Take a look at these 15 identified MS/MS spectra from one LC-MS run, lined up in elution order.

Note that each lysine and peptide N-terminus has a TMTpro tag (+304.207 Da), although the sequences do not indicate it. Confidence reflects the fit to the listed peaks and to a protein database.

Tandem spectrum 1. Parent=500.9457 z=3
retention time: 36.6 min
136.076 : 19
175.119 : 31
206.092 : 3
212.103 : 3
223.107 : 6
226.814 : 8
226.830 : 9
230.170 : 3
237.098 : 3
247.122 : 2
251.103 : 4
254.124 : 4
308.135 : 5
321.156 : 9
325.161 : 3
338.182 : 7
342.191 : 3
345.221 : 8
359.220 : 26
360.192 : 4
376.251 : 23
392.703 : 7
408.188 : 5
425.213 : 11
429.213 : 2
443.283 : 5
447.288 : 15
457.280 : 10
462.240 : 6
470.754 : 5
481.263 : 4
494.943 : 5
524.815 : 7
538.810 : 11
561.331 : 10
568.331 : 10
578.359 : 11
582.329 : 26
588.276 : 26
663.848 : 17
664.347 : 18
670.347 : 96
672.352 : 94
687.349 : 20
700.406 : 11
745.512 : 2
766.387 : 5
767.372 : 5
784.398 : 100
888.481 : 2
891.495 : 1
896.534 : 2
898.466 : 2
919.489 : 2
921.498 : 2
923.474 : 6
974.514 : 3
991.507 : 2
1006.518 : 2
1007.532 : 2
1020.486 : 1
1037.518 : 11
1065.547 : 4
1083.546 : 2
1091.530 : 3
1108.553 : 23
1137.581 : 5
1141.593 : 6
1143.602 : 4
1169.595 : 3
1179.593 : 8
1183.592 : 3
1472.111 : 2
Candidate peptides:
1. AANRPVYSYR (0.99)
Chemical formula: C61[13C]7H106N18[15N]2O18 | Calculated mass: 1499.8170 Da | Matched intensity: 54% | Species: Bdellovibrio bacteriovorus
Assigned peaks:
136.076 imm(Y)
175.119 y1
223.107 int(YS-CO)
251.103 int(YS)
321.156 y2-NH3
338.182 y2
359.220 b4++
360.192 int(PVY)
376.251 b1
392.703 y6++
408.188 y3-NH3
425.213 y3
447.288 b2
457.280 b6++
462.240 y7-NH3++
470.754 y7++
494.943 prec-H2O+++
538.810 b7++
561.331 b3
582.329 b8++
588.276 y4
687.349 y5
700.406 b4-NH3
766.387 y6-H2O
767.372 y6-NH3
784.398 y6
896.534 b6-NH3
923.474 y7-NH3
1037.518 y8-NH3
1108.553 y9-NH3

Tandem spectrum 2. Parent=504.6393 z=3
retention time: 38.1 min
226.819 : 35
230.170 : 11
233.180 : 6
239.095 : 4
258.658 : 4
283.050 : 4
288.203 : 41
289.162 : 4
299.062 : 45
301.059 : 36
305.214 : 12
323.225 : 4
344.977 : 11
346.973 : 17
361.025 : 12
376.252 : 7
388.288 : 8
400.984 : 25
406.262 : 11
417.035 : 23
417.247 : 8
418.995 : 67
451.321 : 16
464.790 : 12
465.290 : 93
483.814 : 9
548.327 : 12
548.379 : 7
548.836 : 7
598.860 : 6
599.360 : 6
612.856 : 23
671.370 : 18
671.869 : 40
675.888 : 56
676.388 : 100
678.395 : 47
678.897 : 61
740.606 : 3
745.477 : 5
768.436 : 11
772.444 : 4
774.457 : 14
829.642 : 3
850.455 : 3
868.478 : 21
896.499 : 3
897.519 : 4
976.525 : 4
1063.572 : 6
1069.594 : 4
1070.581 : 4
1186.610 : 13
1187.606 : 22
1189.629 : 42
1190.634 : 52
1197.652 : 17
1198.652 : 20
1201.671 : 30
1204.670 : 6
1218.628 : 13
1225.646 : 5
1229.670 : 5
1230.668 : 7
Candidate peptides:
1. AGTKEELR (0.90)
Chemical formula: C53[13C]14H116N14[15N]4O20 | Calculated mass: 1510.8964 Da | Matched intensity: 8% | Species: Bdellovibrio bacteriovorus
Assigned peaks:
288.203 y2
305.214 whole tag
376.252 b1
417.247 y3
483.814 b4++
612.856 b6++

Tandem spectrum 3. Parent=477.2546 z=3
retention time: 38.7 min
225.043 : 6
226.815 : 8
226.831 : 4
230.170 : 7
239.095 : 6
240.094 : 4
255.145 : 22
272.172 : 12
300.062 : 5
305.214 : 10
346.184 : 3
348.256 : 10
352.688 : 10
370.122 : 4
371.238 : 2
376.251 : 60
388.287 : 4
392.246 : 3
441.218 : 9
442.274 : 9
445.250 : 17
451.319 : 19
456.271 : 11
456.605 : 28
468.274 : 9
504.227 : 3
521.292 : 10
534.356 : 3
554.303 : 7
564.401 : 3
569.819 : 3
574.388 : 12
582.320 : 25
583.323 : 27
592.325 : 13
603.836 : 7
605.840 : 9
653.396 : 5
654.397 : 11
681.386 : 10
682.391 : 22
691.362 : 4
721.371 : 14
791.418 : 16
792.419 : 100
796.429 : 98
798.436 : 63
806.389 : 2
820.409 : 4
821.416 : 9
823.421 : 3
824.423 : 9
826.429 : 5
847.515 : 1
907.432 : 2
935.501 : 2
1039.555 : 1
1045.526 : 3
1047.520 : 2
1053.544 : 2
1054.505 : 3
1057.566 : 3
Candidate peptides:
1. AFTDHLHER (0.90)
Chemical formula: C57[13C]7H97N17[15N]2O18 | Calculated mass: 1428.7435 Da | Matched intensity: 14% | Species: Bdellovibrio bacteriovorus
Assigned peaks:
305.214 whole tag
346.184 y5++
348.256 a1
376.251 b1
441.218 y3
554.303 y4
691.362 y5
806.389 y6
907.432 y7
1054.505 y8

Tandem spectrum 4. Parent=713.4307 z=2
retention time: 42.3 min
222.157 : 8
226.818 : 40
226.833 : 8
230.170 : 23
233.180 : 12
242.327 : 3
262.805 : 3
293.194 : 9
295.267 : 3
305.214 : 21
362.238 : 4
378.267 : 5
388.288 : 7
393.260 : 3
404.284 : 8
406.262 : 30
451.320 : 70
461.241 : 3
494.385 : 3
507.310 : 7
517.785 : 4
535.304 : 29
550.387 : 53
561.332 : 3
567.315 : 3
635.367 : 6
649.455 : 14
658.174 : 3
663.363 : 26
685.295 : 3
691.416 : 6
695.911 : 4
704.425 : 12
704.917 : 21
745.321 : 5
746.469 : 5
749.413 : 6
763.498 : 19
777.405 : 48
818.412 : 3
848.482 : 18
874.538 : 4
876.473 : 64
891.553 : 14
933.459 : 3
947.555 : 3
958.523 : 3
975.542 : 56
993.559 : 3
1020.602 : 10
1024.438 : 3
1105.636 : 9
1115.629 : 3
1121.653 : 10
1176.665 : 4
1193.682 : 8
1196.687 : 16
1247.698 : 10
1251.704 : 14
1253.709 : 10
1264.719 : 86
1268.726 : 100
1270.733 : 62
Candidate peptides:
1. TEQNVVK (0.99)
Chemical formula: C50[13C]14H110N12[15N]4O19 | Calculated mass: 1424.8484 Da | Matched intensity: 51% | Species: Bdellovibrio bacteriovorus
Assigned peaks:
305.214 whole tag
378.267 a1
406.262 b1
451.320 y1
507.310 a2
535.304 b2
550.387 y2
635.367 a3
649.455 y3
663.363 b3
704.425 prec-H2O++
704.917 prec-NH3++
746.469 y4-NH3
749.413 a4
763.498 y4
777.405 b4
848.482 a5
874.538 y5-NH3
876.473 b5
891.553 y5
958.523 b6-NH3
975.542 b6
1020.602 y6

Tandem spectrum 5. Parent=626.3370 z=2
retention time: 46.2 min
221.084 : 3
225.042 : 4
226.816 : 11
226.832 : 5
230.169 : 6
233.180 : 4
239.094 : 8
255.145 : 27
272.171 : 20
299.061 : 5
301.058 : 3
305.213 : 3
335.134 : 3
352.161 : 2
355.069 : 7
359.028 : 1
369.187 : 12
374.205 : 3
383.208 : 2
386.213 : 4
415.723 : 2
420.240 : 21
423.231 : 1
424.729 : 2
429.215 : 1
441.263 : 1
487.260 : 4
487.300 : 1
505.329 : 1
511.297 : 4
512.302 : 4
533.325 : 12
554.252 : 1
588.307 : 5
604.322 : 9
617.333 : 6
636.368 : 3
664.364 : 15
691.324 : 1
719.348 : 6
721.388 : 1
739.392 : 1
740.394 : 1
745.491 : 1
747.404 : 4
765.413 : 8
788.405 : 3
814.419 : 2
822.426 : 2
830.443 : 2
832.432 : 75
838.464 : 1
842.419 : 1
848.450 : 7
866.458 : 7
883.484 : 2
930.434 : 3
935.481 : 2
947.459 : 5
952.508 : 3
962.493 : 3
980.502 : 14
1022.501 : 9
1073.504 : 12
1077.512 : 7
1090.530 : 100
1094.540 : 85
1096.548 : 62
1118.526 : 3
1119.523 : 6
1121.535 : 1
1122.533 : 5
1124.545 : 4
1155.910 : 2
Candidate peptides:
1. DLMTTNPR (0.99)
Chemical formula: C46[13C]7H91N13[15N]2O17S | Calculated mass: 1250.6614 Da | Matched intensity: 39% | Species: Bdellovibrio bacteriovorus
Assigned peaks:
255.145 y2-NH3
272.171 y2
305.213 whole tag
369.187 y3-NH3
386.213 y3
420.240 b1
487.260 y4
505.329 a2
533.325 b2
588.307 y5
617.333 prec-H2O++
636.368 a3
664.364 b3
719.348 y6
747.404 b4-H2O
765.413 b4
814.419 y7-H2O
832.432 y7
838.464 a5
848.450 b5-H2O
866.458 b5
952.508 a6
962.493 b6-H2O
980.502 b6

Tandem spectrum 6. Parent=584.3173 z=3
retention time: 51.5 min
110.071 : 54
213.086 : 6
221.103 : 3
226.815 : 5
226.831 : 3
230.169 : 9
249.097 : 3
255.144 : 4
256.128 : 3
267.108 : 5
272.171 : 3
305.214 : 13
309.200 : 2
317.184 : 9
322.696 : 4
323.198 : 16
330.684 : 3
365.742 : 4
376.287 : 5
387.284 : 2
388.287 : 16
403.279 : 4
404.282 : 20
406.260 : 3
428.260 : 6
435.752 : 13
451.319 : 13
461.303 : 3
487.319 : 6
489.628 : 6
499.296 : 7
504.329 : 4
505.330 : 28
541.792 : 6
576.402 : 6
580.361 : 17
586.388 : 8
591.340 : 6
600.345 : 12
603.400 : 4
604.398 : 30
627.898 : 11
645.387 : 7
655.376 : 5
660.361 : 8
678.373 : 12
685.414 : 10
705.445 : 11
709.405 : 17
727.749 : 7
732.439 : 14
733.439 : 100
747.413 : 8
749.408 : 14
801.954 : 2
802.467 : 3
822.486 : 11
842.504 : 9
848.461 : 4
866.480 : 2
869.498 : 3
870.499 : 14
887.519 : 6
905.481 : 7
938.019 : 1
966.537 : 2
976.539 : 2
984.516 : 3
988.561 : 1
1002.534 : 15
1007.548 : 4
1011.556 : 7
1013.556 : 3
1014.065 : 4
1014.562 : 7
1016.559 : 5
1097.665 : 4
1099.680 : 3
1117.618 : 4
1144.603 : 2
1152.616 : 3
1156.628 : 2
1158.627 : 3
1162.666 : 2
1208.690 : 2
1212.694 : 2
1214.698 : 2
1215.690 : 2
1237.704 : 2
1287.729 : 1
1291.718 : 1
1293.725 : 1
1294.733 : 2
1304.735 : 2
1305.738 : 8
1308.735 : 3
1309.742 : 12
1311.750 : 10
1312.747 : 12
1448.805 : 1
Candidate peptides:
1. TQGSAPGTFTAGVPR (0.90)
Chemical formula: C70[13C]7H124N20[15N]2O24 | Calculated mass: 1749.9334 Da | Matched intensity: 16% | Species: Bdellovibrio bacteriovorus
Assigned peaks:
255.144 y2-NH3
272.171 y2
305.214 whole tag
406.260 b1
428.260 y4
499.296 y5
591.340 b3
600.345 y6
660.361 b4-H2O
678.373 b4
747.413 y7
749.408 b5
848.461 y8
905.481 y9
984.516 y10-H2O
1002.534 y10
Another precursor seems to contribute: VTVEHPDKLEEK/4 at m/z 584.85, with y1 451.319, b2 505.330, y2 580.361, b3 604.398, y3 709.405, b4 733.439, y4 822.486, b5 870.499

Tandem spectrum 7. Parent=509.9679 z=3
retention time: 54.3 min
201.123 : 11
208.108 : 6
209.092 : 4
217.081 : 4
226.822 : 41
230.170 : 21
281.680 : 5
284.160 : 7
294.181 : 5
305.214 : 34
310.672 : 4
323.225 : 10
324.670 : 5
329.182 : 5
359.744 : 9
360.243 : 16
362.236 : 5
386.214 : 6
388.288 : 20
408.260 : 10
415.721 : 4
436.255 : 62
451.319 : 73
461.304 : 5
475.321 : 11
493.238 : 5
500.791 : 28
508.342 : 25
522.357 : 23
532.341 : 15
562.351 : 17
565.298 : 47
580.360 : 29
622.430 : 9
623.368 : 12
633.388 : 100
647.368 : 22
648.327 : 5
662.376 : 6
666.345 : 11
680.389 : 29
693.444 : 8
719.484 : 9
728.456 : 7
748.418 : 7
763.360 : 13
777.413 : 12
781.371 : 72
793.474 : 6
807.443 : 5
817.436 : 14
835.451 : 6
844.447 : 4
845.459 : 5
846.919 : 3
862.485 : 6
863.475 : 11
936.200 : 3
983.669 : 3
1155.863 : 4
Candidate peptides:
1. GIGDTSIEK (0.99)
Chemical formula: C54[13C]14H116N12[15N]4O22 | Calculated mass: 1526.8801 Da | Matched intensity: 25% | Species: Bdellovibrio bacteriovorus
Assigned peaks:
281.680 y2-H2O++
305.214 whole tag
362.236 b1
451.319 y1
475.321 b2
532.341 b3
562.351 y2-H2O
580.360 y2
647.368 b4
693.444 y3
748.418 b5
817.436 b6-H2O
835.451 b6

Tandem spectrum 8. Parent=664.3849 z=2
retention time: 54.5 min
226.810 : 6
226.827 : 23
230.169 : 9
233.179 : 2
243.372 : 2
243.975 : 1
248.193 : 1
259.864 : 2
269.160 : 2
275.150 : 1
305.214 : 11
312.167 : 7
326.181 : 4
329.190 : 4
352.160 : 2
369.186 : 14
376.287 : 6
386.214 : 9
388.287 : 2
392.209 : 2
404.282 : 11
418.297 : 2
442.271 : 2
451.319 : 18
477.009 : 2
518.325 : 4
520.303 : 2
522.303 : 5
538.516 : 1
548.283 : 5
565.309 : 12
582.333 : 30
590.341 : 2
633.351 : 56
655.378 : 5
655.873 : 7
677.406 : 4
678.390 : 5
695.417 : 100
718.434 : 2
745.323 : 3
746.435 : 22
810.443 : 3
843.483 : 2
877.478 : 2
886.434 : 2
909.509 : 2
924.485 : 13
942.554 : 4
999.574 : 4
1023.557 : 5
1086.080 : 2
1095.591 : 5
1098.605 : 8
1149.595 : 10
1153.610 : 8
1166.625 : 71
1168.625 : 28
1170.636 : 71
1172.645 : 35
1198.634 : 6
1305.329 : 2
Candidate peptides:
1. VNDIPVGPGR (0.99)
Chemical formula: C52[13C]7H99N15[15N]2O17 | Calculated mass: 1326.7580 Da | Matched intensity: 47% | Species: Bdellovibrio bacteriovorus
Assigned peaks:
305.214 whole tag
312.167 y3-NH3
329.190 y3
369.186 y4-NH3
376.287 a1
386.214 y4
404.282 b1
518.325 b2
565.309 y6-NH3
582.333 y6
633.351 b3
655.378 prec-H2O++
655.873 prec-NH3++
678.390 y7-NH3
695.417 y7
746.435 b4
810.443 y8
843.483 b5
924.485 y9
942.554 b6
999.574 b7

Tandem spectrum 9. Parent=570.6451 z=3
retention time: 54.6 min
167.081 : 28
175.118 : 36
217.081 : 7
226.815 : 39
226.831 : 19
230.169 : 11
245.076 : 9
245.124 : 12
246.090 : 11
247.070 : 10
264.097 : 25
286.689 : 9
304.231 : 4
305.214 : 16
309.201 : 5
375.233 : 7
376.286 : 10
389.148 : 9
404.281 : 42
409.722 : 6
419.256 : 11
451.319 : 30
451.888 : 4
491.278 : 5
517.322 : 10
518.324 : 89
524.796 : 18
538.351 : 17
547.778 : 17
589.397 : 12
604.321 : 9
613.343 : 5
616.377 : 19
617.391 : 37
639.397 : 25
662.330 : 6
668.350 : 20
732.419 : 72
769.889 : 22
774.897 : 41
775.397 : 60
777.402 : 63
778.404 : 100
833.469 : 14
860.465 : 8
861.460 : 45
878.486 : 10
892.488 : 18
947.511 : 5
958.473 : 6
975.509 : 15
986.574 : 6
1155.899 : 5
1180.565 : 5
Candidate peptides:
1. NNERFELQLSR (0.99)
Chemical formula: C67[13C]7H121N21[15N]2O23 | Calculated mass: 1708.9181 Da | Matched intensity: 16% | Species: Bdellovibrio bacteriovorus
Assigned peaks:
175.118 y1
245.124 y2-NH3
305.214 whole tag
375.233 y3
409.722 b4++
419.256 b1
524.796 y8++
547.778 b6++
604.321 b7++
616.377 y5
668.350 b8++
892.488 y7

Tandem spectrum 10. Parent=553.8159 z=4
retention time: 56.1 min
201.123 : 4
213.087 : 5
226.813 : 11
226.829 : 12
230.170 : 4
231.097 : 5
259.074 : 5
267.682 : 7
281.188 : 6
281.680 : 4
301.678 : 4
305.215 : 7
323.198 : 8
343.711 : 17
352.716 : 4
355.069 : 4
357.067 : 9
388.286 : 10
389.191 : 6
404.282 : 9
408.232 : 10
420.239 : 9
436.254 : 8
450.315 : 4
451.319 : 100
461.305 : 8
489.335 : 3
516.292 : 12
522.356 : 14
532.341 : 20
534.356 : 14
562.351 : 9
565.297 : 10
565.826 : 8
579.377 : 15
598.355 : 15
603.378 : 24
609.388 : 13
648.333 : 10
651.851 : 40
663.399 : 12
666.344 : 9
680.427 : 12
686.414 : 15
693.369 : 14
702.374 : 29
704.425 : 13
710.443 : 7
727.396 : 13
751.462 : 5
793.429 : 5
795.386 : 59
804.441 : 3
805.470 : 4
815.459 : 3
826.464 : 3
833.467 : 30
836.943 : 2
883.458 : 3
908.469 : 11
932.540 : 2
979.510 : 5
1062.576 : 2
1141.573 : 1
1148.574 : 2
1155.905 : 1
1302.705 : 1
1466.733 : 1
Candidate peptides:
1. DIRDVQVGDTVTSAK (0.99)
Chemical formula: C82[13C]14H164N22[15N]4O32 | Calculated mass: 2211.2356 Da | Matched intensity: 34% | Species: Bdellovibrio bacteriovorus
Assigned peaks:
305.215 whole tag
420.239 b1
451.319 y1
516.292 b6++
522.356 y2
565.826 b7++
609.388 y3
651.851 b9++
693.369 b10-H2O++
702.374 b10++
793.429 b12-H2O++
836.943 b13-H2O++
Another precursor seems to contribute: VGAATEVEM(+15.99)K/3 at m/z 553.65, with b2 461.305, b3 532.341, y2 598.355, b4 603.378, b5 704.425, y3 727.396, y4 826.464, b6 833.467, b7 932.540

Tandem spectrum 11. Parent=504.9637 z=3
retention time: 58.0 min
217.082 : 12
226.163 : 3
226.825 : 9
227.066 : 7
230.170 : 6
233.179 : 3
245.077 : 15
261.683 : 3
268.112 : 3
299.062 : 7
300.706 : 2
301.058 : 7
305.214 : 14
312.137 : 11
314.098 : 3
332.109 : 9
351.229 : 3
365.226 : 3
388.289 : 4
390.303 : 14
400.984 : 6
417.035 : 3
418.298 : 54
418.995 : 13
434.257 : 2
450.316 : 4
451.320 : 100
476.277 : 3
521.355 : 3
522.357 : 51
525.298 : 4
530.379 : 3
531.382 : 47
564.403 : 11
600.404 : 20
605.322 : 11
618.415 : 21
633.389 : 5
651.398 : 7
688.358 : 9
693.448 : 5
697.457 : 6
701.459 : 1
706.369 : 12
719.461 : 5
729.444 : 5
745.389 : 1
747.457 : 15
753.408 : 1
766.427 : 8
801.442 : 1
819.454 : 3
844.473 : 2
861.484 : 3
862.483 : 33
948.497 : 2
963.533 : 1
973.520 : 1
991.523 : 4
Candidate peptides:
1. ILSEDEAK (0.99)
Chemical formula: C54[13C]14H115N11[15N]4O22 | Calculated mass: 1511.8692 Da | Matched intensity: 74% | Species: Bdellovibrio bacteriovorus
Assigned peaks:
217.082 int(SE)
226.163 y1++
227.066 int(ED-H2O)
245.077 int(ED)
261.683 y2++
305.214 whole tag
314.098 int(SED-H2O)
332.109 int(SED)
390.303 a1
418.298 b1
451.320 y1
522.357 y2
531.382 b2
600.404 b3-H2O
618.415 b3
633.389 y3-H2O
651.398 y3
719.461 a4
729.444 b4-H2O
747.457 b4
766.427 y4
844.473 b5-H2O
862.483 b5
963.533 a6
973.520 b6-H2O
991.523 b6

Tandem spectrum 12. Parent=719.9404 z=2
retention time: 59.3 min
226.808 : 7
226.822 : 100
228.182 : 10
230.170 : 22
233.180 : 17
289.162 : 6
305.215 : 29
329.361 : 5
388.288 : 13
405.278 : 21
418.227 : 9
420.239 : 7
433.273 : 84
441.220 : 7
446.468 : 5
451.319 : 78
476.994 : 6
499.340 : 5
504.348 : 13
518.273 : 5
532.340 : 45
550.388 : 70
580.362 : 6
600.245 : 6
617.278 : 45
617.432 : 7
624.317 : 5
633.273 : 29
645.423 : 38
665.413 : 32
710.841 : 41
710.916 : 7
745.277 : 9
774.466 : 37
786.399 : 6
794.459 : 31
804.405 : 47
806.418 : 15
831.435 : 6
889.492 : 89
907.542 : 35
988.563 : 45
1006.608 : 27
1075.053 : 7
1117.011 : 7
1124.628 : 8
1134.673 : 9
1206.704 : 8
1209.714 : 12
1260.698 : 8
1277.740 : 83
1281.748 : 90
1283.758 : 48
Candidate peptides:
1. QVLEDVK (0.99)
Chemical formula: C52[13C]14H113N11[15N]4O19 | Calculated mass: 1437.8688 Da | Matched intensity: 48% | Species: Bdellovibrio bacteriovorus
Assigned peaks:
305.215 whole tag
405.278 a1
433.273 b1
451.319 y1
504.348 a2
532.340 b2
550.388 y2
617.432 a3
645.423 b3
665.413 y3
774.466 b4
794.459 y4
889.492 b5
907.542 y5
988.563 b6
1006.608 y6

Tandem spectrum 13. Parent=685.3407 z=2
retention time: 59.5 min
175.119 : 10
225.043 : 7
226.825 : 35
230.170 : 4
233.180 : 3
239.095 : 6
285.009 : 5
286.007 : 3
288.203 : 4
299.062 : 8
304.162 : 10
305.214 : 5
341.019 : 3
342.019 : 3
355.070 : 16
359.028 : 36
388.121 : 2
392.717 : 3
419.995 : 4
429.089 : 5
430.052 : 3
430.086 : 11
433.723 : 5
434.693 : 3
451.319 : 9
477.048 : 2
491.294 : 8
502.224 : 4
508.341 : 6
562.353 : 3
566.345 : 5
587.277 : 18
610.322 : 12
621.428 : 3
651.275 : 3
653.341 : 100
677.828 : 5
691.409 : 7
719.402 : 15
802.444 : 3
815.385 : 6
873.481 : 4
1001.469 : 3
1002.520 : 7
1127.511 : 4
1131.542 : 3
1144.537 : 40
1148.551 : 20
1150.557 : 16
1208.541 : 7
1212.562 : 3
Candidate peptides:
1. WLDM(+15.99)AEER (0.90)
Chemical formula: C53[13C]7H93N13[15N]2O19S | Calculated mass: 1368.6668 Da | Matched intensity: 38% | Species: Bdellovibrio bacteriovorus
Assigned peaks:
175.119 y1
304.162 y2
305.214 whole tag
491.294 b1
587.277 y5-CH4SO
651.275 y5
653.341 prec-CH4SO++
691.409 a3
719.402 b3
802.444 b4-CH4SO
815.385 y7-CH4SO
873.481 b5-CH4SO
1002.520 b6-CH4SO

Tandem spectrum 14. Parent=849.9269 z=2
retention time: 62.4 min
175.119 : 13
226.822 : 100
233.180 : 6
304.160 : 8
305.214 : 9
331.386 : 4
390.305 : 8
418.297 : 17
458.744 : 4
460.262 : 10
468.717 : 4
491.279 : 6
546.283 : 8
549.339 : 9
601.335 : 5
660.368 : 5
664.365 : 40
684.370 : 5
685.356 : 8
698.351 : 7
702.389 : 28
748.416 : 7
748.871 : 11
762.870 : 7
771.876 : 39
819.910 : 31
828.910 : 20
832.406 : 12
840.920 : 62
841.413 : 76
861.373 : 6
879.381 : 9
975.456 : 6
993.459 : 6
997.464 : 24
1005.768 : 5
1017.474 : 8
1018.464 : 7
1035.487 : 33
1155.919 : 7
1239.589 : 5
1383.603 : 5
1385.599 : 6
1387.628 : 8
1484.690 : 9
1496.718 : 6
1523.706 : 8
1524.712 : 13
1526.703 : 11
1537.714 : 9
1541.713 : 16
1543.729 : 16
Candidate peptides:
1. LMDSMDLERER (0.99)
Chemical formula: C63[13C]7H120N18[15N]2O24S2 | Calculated mass: 1697.8401 Da | Matched intensity: 48% | Species: Bdellovibrio bacteriovorus
Assigned peaks:
175.119 y1
304.160 y2
305.214 whole tag
390.305 a1
418.297 b1
460.262 y3
549.339 b2
664.365 b3
685.356 y5-NH3
698.351 b9++
702.389 y5
762.870 b10++
840.920 prec-H2O++
841.413 prec-NH3++
997.464 b6
1017.474 y8-H2O
1018.464 y8-NH3
1035.487 y8
1239.589 b8

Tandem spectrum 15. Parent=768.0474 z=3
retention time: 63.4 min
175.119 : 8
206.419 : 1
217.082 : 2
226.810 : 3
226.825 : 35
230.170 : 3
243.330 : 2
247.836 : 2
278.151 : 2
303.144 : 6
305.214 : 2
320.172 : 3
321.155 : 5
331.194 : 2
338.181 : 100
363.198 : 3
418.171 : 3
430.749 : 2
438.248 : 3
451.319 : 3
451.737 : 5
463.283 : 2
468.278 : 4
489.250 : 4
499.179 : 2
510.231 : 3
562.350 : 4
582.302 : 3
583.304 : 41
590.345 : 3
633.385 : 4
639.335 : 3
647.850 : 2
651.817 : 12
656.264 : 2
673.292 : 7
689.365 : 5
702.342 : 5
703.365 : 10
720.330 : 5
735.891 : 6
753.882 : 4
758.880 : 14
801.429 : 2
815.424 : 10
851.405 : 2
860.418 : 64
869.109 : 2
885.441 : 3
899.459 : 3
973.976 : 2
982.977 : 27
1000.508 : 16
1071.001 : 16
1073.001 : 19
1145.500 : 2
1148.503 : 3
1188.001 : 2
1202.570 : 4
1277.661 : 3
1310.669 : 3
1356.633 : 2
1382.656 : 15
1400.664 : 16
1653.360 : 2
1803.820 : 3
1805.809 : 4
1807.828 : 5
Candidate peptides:
1. YDYRPTSDTLIYGDYR (0.99)
Chemical formula: C98[13C]7H153N23[15N]2O33 | Calculated mass: 2301.1238 Da | Matched intensity: 66% | Species: Bdellovibrio bacteriovorus
Assigned peaks:
175.119 y1
217.082 int(DT)
305.214 whole tag
320.172 y2-H2O
321.155 y2-NH3
338.181 y2
451.737 b4++
468.278 b1
499.179 int(YGDY)
510.231 y4
583.304 b2
651.817 b8++
656.264 y5-NH3
673.292 y5
702.342 b9++
758.880 b10++
815.424 b11++
851.405 y14-H2O++
860.418 y14++
885.441 b4-NH3
899.459 y7
973.976 b14-H2O++
982.977 b14++
1000.508 y8
1202.570 y10
1382.656 y12-H2O
1400.664 y12

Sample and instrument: The sample derives from Bdellovibrio bacteriovorus HD100. Experimental condition: strain: HD100 and K-12 MG1655; material: cell pellet; genotype: wild type; medium: Ca/HEPES buffer. Digest: trypsin. Source instrument: Orbitrap Fusion Lumos.